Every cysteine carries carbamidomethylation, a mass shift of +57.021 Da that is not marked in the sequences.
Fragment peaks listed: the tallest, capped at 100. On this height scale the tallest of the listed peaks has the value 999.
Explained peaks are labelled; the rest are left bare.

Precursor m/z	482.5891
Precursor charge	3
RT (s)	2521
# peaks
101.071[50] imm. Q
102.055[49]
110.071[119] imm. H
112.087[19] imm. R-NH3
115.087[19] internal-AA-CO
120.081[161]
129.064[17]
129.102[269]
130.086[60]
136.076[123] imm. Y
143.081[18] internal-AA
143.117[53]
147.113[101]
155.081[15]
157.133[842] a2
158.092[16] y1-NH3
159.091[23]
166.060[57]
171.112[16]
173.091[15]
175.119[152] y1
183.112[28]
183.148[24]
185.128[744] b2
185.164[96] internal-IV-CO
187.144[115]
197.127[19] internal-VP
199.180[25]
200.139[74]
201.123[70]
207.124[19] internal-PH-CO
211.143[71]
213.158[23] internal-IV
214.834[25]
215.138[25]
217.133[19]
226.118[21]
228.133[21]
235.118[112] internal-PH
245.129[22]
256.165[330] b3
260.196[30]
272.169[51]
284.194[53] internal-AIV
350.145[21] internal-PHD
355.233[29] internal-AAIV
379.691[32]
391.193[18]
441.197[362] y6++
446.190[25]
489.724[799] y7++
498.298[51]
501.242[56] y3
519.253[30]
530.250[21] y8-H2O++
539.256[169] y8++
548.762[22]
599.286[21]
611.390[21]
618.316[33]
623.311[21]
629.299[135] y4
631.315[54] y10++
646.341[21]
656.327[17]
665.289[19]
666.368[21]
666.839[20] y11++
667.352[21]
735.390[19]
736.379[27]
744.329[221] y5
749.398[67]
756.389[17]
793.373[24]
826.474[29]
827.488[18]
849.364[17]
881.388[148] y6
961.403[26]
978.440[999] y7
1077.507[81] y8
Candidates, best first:
1. LAAIVPHDQYYR [99%]
Modifications: none
Intensity explained: 74%
Cleavages seen: 10 of 11
Protein's organism: Nasonia vitripennis
Order taken from the database: none

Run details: Origin (species): Nasonia vitripennis. The proteins were cleaved with trypsin. Spectra from Q Exactive HF.